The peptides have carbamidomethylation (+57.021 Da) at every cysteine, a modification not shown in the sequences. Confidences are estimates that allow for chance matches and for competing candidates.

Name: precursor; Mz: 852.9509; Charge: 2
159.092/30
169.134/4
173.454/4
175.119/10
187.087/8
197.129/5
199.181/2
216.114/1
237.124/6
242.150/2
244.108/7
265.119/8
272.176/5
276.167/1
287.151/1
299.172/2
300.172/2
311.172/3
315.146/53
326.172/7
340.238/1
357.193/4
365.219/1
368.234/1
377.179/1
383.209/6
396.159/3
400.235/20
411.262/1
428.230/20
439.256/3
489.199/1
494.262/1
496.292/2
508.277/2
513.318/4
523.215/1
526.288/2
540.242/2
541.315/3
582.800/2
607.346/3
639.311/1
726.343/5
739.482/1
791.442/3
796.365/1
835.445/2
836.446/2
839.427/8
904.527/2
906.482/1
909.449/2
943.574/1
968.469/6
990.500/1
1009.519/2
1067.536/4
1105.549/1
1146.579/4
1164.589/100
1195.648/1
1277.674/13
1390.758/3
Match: AGWIIPVEISVYSDR, 99%
Mods: none; Elemental formula: C79H121N19O23; Theoretical neutral mass: 1703.8883 Da; Cleavages seen: 11 of 14; Species: Fusobacterium nucleatum; Observed mass: 1703.887 Da
Assignments: {"imm. W": 159.092, "int(PV-CO)": 169.134, "y1": 175.119, "int(PV)": 197.129, "int(GW-CO)": 216.114, "int(GW)": 244.108, "int(WI-CO)": 272.176, "a3": 287.151, "int(WI)": 300.172, "b3": 315.146, "int(PVE)": 326.172, "int(GWI)": 357.193, "y3": 377.179, "a4": 400.235, "b4": 428.230, "int(IPVE)": 439.256, "a5": 513.318, "y4-NH3": 523.215, "int(PVEIS)": 526.288, "y4": 540.242, "b5": 541.315, "y10^2+": 582.800, "y5": 639.311, "y6": 726.343, "y7": 839.427, "y8": 968.469, "y9": 1067.536, "y10-H2O": 1146.579, "y10": 1164.589, "y11": 1277.674, "y12": 1390.758}

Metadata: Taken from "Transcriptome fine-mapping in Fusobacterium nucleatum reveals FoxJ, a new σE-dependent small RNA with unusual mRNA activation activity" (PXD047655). This one is from Fusobacterium nucleatum subsp. nucleatum ATCC 23726. Gel band excision with in-gel trypsin digestion, or reduction/alkylation, acetone precipitation, Lys-C/trypsin digestion of total protein; nanoLC-MS/MS on Orbitrap Fusion ETD with EASY-nLC 1000; MaxQuant label-free quantification. Sample details: strain: ATCC 23726; material: cells; genome: NZ_CP028109.1. Protease for the digest: trypsin. The measurements used Orbitrap Fusion as the mass spectrometer and HCD for fragmentation.